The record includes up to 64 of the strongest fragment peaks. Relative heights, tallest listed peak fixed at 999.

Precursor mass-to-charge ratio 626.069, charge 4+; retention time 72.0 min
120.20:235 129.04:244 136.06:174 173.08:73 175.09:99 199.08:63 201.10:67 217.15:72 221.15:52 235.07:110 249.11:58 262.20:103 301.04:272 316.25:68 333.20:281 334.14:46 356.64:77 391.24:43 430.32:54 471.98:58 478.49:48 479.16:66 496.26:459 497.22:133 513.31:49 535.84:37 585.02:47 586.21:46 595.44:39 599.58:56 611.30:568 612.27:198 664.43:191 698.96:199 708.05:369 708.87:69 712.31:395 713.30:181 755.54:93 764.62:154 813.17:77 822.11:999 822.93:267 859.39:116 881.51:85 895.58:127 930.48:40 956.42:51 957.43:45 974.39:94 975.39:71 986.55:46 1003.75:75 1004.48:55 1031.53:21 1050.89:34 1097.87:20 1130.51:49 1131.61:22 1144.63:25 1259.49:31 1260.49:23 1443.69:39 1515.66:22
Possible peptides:
1) KAALETVDRLTESLDFTDYASR, probability 98%
Mods: none
Calculated monoisotopic mass: 2500.2445 Da
Matched intensity: 70%
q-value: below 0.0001
Neutral mass: 2500.247 Da
What each peak is: imm. F at 120.20 | imm. Y at 136.06 | y1 at 175.09 | y2 at 262.20 | y3-NH3 at 316.25 | y3 at 333.20 | y6²⁺ at 356.64 | y7²⁺ at 430.32 | y4 at 496.26 | y4 13C at 497.22 | b5 at 513.31 | y5 at 611.30 | y5 13C at 612.27 | b12²⁺ at 664.43 | b13-H2O²⁺ at 698.96 | b13²⁺ at 708.05 | y6 at 712.31 | y6 13C at 713.30 | b14-H2O²⁺ at 755.54 | b14²⁺ at 764.62 | b15²⁺ at 822.11 | y7 at 859.39 | b16²⁺ at 895.58 | y8-H2O at 956.42 | y8 at 974.39 | y8 13C at 975.39 | b18²⁺ at 1003.75

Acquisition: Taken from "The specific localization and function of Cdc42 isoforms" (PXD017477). The sample originates from Homo sapiens. The sample: strain: HEK; material: cell lysate; extract: GFP-Trap immunoprecipitation, on-bead trypsin/LysC digest; time: 2 days after transfection. Digestion of the proteins employed trypsin. Setup: Orbitrap Fusion, HCD. Fragment tolerance: 0.5 m/z.